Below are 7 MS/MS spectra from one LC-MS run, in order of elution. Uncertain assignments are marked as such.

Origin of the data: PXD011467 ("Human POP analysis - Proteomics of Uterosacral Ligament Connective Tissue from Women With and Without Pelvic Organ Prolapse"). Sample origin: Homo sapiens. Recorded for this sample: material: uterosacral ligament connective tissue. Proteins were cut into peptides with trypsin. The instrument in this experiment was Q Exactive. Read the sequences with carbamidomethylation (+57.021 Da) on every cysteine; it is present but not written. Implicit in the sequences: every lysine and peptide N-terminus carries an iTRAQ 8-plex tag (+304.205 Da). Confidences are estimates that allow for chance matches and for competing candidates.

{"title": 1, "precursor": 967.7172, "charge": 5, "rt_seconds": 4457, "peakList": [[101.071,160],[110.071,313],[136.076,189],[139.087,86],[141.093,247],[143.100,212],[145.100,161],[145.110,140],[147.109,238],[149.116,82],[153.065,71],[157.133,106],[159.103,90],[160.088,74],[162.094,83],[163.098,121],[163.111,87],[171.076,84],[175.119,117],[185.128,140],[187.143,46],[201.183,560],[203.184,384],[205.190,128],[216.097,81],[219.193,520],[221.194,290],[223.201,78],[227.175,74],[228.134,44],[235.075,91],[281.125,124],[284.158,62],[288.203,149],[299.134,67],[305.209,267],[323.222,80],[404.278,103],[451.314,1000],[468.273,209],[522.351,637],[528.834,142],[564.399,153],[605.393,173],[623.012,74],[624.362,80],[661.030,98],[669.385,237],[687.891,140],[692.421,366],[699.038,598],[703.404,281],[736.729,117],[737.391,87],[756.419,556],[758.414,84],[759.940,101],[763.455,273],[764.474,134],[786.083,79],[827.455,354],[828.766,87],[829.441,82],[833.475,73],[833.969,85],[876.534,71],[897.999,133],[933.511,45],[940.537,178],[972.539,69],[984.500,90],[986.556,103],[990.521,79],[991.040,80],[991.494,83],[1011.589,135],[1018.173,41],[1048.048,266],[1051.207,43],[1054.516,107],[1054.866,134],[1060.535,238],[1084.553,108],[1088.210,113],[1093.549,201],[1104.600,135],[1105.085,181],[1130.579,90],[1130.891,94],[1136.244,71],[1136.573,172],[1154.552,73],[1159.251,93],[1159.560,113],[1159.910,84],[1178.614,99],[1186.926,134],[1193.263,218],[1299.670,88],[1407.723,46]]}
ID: YGVKPHDIFEANDLFENTNHTQVQSTLLALASM[+15.9949]AK isolated at M+3 (good, 85%); YGVKPHDIFEANDLFENTN[+0.9840]HTQVQSTLLALASM[+15.9949]AK isolated at M+2 (speculative, 10%)
The 1 Da shift has two readings: isotope or deamidation.
Annotated peaks (first sequence):
y1 451.31
y2 522.35
y3 669.39
y4 756.42
y5 827.46
y6 940.54
y7 1011.59
b1 468.27
b3 624.36
b4 2+ 528.83
b7 2+ 703.40
b8 2+ 759.94
b9 2+ 833.48
b10 2+ 898.00
b11 2+ 933.51
b13 2+ 1048.05
b13 3+ 699.04
b14 2+ 1104.60
b14 3+ 736.73
b16 3+ 828.77
b17 2+ 1299.67
b22 3+ 1060.54
b23 3+ 1093.55
b24 3+ 1136.24
y3-CH4SO 605.39
y4-CH4SO 692.42
y5-CH4SO 763.46
y6-CH4SO 876.53
Q immonium 101.07
H immonium 110.07
Y immonium 136.08
cleaved tag 305.21
b9 2+ iso1 833.97
b24 3+ iso1 1136.57

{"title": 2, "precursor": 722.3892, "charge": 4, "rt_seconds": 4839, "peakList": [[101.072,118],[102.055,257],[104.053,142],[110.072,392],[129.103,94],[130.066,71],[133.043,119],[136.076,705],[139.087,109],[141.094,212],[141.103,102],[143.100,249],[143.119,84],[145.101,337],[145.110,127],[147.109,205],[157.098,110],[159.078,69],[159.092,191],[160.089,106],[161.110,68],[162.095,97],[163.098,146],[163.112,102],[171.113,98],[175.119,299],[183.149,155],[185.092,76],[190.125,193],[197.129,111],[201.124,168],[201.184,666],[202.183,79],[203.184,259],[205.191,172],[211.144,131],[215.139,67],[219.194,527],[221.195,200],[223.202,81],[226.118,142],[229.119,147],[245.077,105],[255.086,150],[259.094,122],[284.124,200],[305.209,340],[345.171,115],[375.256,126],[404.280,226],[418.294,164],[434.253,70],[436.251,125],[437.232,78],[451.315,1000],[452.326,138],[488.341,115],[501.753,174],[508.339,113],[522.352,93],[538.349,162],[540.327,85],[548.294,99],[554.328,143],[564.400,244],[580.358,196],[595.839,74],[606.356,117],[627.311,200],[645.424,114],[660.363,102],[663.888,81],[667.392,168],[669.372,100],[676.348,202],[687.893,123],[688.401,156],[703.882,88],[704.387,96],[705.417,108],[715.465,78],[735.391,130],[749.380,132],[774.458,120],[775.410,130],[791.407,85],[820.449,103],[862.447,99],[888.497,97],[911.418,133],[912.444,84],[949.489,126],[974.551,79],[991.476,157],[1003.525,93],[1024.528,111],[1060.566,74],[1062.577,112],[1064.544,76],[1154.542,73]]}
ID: LQVEHPVTECITGLDLVQEMIR isolated at M+2 (good, 95%)
Annotated peaks:
y1 175.12
y4 548.29
y5 676.35
y6 775.41
y7 888.50
y8 1003.53
b1 418.29
b3 645.42
b4 774.46
b7 2+ 554.33
b9 2+ 669.37
b10 2+ 749.38
b8-H2O 2+ 595.84
b9-H2O 2+ 660.36
Q immonium 101.07
E immonium 102.06
M immonium 104.05
H immonium 110.07
C(cam) immonium 133.04

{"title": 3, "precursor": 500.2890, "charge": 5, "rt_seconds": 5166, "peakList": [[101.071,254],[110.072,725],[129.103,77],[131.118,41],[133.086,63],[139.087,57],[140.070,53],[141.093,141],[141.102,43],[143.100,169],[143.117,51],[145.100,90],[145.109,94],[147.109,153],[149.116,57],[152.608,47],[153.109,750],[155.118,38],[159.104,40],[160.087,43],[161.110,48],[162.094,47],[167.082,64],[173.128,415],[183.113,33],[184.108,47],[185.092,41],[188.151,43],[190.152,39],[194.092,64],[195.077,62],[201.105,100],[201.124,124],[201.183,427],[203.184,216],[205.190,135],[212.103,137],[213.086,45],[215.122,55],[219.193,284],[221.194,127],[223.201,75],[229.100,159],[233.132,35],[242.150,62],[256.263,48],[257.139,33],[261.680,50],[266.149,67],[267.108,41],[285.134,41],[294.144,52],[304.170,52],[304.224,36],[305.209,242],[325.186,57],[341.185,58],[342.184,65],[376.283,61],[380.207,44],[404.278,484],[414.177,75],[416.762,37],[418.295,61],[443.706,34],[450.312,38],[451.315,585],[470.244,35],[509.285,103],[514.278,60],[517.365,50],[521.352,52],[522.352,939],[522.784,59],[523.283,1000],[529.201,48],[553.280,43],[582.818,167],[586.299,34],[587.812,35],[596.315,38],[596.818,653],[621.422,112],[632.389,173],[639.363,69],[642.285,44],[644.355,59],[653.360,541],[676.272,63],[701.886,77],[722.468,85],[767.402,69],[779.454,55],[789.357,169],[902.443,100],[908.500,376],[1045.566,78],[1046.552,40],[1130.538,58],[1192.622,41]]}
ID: VLDFEHFLPMLQTVAK isolated at M+1 (firm, 98%)
Annotated peaks:
y1 451.32
y2 522.35
y2 2+ 261.68
y3 621.42
y4 722.47
b1 404.28
b2 517.37
b3 632.39
b4 779.45
b5 908.50
b6 1045.57
b6 2+ 523.28
b7 1192.62
b7 2+ 596.82
b8 2+ 653.36
b9 2+ 701.89
b10 2+ 767.40
y5-H2O 2+ 416.76
b6-H2O 2+ 514.28
b7-H2O 2+ 587.81
b8-H2O 2+ 644.36
a1 376.28
TV-CO internal 173.13
TV-H2O internal 183.11
PM-CO internal 201.11
TV internal 201.12
PM internal 229.10
LQ internal 242.15
HF-CO internal 257.14
EH internal 267.11
HF internal 285.13
LPM internal 342.18
FEH internal 414.18
PMLQ internal 470.24
DFEH internal 529.20
Q immonium 101.07
H immonium 110.07
cleaved tag 305.21

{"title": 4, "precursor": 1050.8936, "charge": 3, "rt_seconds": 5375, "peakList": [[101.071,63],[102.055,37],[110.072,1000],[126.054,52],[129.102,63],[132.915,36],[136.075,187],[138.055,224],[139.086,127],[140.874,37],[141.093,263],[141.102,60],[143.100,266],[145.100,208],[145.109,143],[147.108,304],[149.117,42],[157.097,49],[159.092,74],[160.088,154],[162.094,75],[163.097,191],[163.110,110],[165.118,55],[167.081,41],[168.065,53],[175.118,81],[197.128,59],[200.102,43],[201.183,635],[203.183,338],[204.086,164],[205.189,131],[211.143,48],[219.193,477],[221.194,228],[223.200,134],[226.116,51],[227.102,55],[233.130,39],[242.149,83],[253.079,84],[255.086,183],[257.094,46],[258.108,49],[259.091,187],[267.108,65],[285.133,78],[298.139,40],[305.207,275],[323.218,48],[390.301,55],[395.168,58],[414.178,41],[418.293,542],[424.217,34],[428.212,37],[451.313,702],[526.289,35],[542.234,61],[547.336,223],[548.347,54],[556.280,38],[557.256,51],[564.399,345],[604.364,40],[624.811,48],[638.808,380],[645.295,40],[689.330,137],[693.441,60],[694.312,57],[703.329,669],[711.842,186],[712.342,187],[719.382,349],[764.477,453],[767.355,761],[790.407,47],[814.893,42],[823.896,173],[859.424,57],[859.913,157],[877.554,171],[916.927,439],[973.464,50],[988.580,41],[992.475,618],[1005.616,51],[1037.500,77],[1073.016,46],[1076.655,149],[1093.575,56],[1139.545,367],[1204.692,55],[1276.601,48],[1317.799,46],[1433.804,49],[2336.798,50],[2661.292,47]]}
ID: LEGDASDFHEQIADLQAQIAELK isolated at M+1 (firm, 99%)
Annotated peaks:
y1 451.31
y2 564.40
y3 693.44
y4 764.48
y5 877.55
y6 1005.62
y7 1076.66
y9 1317.80
b1 418.29
b2 547.34
b3 604.36
b4 719.38
b7 992.48
b8 1139.55
b9 1276.60
b9 2+ 638.81
b10 2+ 703.33
b11 2+ 767.36
b12 2+ 823.90
b13 2+ 859.42
b14 2+ 916.93
b15 2+ 973.46
b16 2+ 1037.50
b17 2+ 1073.02
y6-NH3 988.58
b12-H2O 2+ 814.89
a1 390.30
QA internal 200.10
QI internal 242.15
EQ internal 258.11
HE internal 267.11
FH internal 285.13
HEQ internal 395.17
FHE internal 414.18
QIAD internal 428.21
FHEQ internal 542.23
Q immonium 101.07
E immonium 102.06
H immonium 110.07

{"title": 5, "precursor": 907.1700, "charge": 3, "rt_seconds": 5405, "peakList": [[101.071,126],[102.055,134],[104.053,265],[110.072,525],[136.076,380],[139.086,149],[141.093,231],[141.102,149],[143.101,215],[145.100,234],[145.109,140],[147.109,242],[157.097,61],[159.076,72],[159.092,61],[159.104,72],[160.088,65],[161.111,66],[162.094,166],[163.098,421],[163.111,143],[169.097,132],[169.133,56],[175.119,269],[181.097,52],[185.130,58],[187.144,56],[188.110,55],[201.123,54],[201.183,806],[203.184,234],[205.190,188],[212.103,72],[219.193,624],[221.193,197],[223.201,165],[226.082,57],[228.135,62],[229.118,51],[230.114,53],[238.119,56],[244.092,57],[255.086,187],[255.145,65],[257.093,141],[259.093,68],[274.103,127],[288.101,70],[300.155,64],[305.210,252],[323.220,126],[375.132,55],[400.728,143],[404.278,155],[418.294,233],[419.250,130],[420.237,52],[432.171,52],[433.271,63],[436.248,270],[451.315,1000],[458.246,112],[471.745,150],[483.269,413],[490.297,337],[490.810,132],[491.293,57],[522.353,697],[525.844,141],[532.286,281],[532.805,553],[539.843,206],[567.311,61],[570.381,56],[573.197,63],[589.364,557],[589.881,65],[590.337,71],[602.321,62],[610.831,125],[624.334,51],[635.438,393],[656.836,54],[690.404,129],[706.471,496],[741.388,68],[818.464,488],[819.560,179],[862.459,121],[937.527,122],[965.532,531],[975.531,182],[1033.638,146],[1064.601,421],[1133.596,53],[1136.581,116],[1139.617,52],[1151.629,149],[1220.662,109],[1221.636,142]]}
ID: NAVTQFVSSMSASADVLALAK isolated at M+1 (firm, 99%)
Annotated peaks:
y1 451.32
y2 522.35
y3 635.44
y4 706.47
y5 819.56
y7 1033.64
b1 419.25
b2 490.30
b3 589.36
b4 690.40
b5 818.46
b6 965.53
b7 1064.60
b8 1151.63
b9-H2O 1220.66
b9-NH3 1221.64
ASA-H2O internal 212.10
ASA internal 230.11
SAD internal 274.10
Q immonium 101.07
M immonium 104.05
cleaved tag 305.21

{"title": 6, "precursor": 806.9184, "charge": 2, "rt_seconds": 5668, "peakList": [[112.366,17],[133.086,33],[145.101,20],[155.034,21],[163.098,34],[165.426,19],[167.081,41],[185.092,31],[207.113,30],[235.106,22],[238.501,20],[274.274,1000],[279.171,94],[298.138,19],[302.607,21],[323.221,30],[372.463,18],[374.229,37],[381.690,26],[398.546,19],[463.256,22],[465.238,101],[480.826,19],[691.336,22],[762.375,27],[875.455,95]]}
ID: CPEAIFQPSFL (tentative, 50%); CPEALFQPSFL (tentative, 50%)
The sequence fits with Ile and with Leu.
Annotated peaks (first sequence):
y2 279.17
y4 463.26
b1 465.24
b3 691.34
b4 762.38
b5 875.46

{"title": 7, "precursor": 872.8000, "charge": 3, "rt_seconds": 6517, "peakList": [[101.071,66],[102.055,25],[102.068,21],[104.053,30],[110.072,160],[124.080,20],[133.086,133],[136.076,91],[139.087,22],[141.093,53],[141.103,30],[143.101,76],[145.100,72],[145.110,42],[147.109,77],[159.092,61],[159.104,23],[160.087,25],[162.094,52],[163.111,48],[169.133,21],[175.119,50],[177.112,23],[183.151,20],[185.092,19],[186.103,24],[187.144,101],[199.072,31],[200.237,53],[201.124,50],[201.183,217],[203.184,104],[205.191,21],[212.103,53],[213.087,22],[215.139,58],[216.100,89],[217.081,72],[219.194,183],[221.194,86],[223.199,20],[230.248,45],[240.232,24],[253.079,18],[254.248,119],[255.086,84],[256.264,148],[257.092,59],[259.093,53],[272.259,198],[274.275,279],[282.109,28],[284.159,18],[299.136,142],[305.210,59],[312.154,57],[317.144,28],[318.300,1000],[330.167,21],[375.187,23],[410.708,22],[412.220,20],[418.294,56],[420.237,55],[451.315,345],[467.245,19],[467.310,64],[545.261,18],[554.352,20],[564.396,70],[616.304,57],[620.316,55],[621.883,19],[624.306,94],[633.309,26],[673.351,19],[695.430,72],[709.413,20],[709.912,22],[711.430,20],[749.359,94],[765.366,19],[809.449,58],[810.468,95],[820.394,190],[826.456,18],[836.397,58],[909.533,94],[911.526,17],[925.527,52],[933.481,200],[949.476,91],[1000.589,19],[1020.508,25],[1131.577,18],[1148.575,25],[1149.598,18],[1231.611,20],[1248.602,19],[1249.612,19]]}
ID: DAEEAISQTIDTIVDM[+15.9949]IK (firm, 99%)
Annotated peaks:
y1 451.32
y2 564.40
y3 711.43
y4 826.46
y5 925.53
b1 420.24
b3 620.32
b4 749.36
b5 820.39
b6 933.48
b7 1020.51
b8 1148.58
b9 1249.61
b9-H2O 1231.61
Q immonium 101.07
E immonium 102.06
M immonium 104.05
cleaved tag 305.21